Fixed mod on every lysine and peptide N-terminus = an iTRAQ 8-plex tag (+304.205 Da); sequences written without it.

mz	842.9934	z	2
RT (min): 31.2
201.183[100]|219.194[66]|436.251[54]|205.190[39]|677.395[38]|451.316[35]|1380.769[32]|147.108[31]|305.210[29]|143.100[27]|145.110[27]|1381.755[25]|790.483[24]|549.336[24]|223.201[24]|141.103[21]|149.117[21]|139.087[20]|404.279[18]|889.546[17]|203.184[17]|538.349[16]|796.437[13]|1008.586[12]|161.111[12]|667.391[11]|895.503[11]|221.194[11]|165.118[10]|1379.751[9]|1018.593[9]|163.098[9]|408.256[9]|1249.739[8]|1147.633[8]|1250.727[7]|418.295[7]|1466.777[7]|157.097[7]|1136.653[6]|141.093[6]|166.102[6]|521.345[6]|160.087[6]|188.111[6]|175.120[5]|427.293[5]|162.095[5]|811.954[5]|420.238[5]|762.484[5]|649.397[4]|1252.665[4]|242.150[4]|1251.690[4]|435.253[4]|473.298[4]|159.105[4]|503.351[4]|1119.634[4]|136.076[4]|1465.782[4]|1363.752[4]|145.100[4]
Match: MLQLVEESK
Estimated confidence: 0.99
Molecular formula: C60[13C]14H129N17[15N]2O22S
Calculated monoisotopic mass: 1683.9691 Da
Share of listed intensity explained: 35%
Bond coverage: 8 of 8
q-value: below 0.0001
Protein match: Multifunctional fusion protein (A0A3Q1FBZ5)
Protein positions: 32-40
Organism: Acanthochromis polyacanthus
Identified fragments: {"451.316": "y1 +K", "538.349": "y2 +S", "667.391": "y3 +E", "796.437": "y4 +E", "895.503": "y5 +V", "1008.586": "y6 +L", "1136.653": "y7 +Q", "1249.739": "y8 +L", "436.251": "b1 +M", "549.336": "b2 +L", "677.395": "b3 +Q", "790.483": "b4 +L", "889.546": "b5 +V", "1018.593": "b6 +E", "1147.633": "b7 +E", "408.256": "a1", "521.345": "a2", "649.397": "a3", "762.484": "a4", "1119.634": "a7", "305.210": "whole tag"}

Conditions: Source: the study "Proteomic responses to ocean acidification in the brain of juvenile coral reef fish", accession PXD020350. Sample from Acanthochromis polyacanthus. Sample conditions: material: whole brain; time: juvenile, 5 weeks old; extract: protein, tryptic peptides, SCX fractionated; mixed channels: control and elevated CO2 (short-term, long-term, inter-generational) for sensitive and tolerant parental phenotypes. Proteolysis was carried out with trypsin. Instrument | Q Exactive HF.